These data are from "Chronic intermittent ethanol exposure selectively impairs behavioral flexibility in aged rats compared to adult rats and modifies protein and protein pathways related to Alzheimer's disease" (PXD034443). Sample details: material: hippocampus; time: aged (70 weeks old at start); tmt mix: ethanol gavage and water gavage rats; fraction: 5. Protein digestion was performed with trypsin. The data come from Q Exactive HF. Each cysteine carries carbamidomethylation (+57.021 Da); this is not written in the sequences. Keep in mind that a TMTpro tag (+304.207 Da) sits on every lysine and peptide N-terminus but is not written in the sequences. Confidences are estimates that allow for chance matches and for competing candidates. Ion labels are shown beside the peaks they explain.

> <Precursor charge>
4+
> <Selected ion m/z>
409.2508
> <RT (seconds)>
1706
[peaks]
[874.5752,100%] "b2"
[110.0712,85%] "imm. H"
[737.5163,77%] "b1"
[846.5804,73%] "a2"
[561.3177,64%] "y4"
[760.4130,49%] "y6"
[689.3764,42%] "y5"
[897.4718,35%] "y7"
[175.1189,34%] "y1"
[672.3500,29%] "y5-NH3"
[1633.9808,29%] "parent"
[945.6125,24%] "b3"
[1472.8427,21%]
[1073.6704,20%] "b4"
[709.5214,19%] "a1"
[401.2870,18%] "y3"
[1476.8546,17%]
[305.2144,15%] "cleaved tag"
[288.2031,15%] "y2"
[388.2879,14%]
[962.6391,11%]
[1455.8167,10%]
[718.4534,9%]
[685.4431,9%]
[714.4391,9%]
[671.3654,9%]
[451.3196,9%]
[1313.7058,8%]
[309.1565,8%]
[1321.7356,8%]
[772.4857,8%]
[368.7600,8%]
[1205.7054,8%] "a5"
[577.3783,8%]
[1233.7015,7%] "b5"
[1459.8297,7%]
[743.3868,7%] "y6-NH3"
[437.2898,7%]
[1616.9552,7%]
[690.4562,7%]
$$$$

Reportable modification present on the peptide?
None.

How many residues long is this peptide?
8 residues.

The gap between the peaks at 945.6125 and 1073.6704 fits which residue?
The distance between the peaks is 128.0579, which fits the residue mass of glutamine (Q), 128.0586.

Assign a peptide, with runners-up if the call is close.
KHAQCLLR
Confidence: secure, 99%

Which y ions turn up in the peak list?
y1, y2, y3, y4, y5, y6 and y7.